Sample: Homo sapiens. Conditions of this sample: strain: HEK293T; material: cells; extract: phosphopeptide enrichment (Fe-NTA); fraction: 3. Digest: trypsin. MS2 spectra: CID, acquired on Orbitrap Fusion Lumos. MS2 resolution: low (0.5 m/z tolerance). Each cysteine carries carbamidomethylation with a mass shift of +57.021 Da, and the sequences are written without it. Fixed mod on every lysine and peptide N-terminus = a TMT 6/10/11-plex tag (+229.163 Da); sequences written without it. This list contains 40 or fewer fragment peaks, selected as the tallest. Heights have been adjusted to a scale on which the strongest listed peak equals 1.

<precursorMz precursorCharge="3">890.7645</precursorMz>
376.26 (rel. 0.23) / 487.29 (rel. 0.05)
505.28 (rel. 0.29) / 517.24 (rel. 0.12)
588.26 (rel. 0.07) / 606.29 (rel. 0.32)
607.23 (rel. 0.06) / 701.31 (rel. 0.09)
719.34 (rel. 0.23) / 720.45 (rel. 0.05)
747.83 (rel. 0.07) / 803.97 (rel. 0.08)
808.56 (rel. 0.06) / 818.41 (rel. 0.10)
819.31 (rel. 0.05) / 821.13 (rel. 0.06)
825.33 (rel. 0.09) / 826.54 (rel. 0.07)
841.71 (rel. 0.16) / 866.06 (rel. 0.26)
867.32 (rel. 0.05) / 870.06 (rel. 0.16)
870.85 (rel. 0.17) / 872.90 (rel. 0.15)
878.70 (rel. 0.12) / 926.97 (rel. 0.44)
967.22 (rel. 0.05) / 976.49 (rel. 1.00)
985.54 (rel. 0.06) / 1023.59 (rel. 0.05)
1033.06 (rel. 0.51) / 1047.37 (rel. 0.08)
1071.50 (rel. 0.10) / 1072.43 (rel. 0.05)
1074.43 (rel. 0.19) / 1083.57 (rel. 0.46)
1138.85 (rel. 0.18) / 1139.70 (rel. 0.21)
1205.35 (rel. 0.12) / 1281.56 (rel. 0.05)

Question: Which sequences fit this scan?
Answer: SEAPET(+79.97)PMEEEAELVLTEK
Estimated confidence: 0.98

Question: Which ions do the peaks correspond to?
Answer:
y1: 376.26
y2-H2O: 487.29
y2: 505.28
b3: 517.24
y3-H2O: 588.26
y3: 606.29
y3 M+1: 607.23
y4-H2O: 701.31
y4: 719.34
y4 M+1: 720.45
y5: 818.41
y5 M+1: 819.31
y12^2+: 825.33
b14^2+: 926.97
b15^2+: 976.49
b16^2+: 1033.06
b17-H2O^2+: 1074.43
b17^2+: 1083.57
b9: 1281.56

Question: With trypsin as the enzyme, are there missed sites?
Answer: Zero.